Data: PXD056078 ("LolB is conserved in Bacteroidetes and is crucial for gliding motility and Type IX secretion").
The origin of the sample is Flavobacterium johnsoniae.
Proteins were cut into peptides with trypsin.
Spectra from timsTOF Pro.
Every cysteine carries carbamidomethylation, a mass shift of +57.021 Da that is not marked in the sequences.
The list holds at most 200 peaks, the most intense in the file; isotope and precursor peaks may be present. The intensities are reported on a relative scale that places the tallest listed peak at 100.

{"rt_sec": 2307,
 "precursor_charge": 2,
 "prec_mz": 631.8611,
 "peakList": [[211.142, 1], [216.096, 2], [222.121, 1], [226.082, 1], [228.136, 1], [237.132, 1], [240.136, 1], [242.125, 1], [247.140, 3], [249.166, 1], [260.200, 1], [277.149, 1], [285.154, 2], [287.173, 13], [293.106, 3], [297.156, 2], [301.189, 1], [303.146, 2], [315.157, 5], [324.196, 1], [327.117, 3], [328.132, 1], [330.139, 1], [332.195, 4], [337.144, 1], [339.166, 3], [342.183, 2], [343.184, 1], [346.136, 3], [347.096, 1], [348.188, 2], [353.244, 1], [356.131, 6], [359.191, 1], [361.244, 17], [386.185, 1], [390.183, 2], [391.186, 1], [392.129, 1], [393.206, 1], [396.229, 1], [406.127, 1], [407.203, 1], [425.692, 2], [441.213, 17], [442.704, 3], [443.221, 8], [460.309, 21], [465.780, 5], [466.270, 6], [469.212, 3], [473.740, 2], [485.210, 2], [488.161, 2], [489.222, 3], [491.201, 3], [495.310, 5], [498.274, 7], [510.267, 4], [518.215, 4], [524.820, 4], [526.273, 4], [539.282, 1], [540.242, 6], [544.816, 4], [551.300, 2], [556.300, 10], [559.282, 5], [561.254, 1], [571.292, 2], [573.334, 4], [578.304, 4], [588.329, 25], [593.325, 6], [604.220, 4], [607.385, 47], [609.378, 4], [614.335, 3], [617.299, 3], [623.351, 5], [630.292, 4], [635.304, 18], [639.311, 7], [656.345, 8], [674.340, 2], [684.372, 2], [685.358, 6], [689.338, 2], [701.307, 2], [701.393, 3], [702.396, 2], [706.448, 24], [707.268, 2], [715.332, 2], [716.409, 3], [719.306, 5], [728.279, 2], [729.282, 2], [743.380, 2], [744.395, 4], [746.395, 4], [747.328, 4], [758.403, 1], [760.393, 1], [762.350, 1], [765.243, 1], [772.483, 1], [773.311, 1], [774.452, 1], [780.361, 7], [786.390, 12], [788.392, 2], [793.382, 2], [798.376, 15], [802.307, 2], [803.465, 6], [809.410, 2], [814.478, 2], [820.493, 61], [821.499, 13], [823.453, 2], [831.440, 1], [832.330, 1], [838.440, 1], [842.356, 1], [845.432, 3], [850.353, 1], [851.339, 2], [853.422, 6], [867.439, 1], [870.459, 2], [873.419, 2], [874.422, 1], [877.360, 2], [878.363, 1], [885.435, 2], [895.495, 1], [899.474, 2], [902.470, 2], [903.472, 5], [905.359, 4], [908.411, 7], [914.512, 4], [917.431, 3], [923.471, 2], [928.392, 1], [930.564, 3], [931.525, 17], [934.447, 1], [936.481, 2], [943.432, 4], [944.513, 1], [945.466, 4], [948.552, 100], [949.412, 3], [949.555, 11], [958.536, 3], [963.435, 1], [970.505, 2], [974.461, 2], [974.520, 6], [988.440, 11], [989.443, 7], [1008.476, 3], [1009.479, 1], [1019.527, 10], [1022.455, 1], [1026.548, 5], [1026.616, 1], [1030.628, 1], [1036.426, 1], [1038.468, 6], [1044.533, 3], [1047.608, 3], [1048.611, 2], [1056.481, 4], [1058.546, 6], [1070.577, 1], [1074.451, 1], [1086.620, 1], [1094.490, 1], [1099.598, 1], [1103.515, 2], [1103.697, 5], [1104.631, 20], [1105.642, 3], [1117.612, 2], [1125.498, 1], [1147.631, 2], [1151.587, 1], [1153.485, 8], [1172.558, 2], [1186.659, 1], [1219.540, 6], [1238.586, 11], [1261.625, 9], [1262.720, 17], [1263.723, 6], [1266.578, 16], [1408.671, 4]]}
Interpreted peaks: 361.244 (y3 +LTK), 460.309 (y4 +V), 607.385 (y5 +F), 706.448 (y6 +V), 820.493 (y7 +N), 948.552 (y8 +Q), 1047.608 (y9 +V), 1104.631 (y10 +G), 216.096 (b3 +SAG), 443.221 (b5 +VQ), 656.345 (b7 +NV), 902.470 (b9 +FV), 803.465 (y7-NH3), 931.525 (y8-NH3), 465.780 (y8-H2O^2+), 466.270 (y8-NH3^2+), 1086.620 (y10-H2O), 297.156 (b4-H2O), 540.242 (b6-NH3), 639.311 (b7-NH3), 786.390 (b8-NH3), 885.435 (b9-NH3), 623.351 (precursor-NH3^2+), 228.136 (int. VQ), 285.154 (int. GVQ), 821.499 (y7 M+1), 949.555 (y8 M+1), 1048.611 (y9 M+1), 1105.642 (y10 M+1)
Leading candidate: SAGVQNVFVLTK (near certain)
PTMs: none | Calculated mass: 1261.7030 Da | Precursor error: +3.6 ppm | Explained intensity: 42% | Bonds covered: 8 of 11 | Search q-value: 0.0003 | Observed mass: 1261.708 Da | Termini: one end was not made by the enzyme